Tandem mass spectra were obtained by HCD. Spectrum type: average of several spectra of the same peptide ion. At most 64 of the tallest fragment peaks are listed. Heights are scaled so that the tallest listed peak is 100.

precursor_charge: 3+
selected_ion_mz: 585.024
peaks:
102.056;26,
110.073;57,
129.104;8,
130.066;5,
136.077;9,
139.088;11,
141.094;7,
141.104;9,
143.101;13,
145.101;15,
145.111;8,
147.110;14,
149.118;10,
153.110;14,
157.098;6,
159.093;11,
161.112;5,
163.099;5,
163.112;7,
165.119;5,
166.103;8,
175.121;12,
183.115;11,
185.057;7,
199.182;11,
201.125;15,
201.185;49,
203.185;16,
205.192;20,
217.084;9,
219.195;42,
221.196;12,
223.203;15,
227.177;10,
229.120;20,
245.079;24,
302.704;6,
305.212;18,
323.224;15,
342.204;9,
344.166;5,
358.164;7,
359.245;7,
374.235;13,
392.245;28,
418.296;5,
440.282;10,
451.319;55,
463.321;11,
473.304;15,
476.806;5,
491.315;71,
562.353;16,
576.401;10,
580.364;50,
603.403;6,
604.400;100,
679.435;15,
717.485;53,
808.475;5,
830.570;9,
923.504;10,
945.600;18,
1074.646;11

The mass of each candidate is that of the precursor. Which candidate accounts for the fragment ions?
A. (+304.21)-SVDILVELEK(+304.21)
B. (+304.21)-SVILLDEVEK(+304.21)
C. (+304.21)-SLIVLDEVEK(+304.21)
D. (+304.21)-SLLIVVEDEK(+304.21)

Candidate B: (+304.21)-SVILLDEVEK(+304.21).

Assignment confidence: almost certain
Annotated peaks: {"102.06": "imm. E", "199.18": "IL-CO internal", "201.13": "LD-CO internal", "217.08": "DE-CO internal", "227.18": "IL internal", "229.12": "LD internal", "245.08": "DE internal", "305.21": "whole tag", "342.20": "LLD internal", "358.16": "LDE internal", "392.25": "b1", "451.32": "y1", "463.32": "a2", "473.30": "b2-H2O", "491.32": "b2", "562.35": "y2-H2O", "576.40": "a3", "580.36": "y2", "604.40": "b3", "679.44": "y3", "717.49": "b4", "808.48": "y4", "830.57": "b5", "923.50": "y5", "945.60": "b6", "1074.65": "b7"}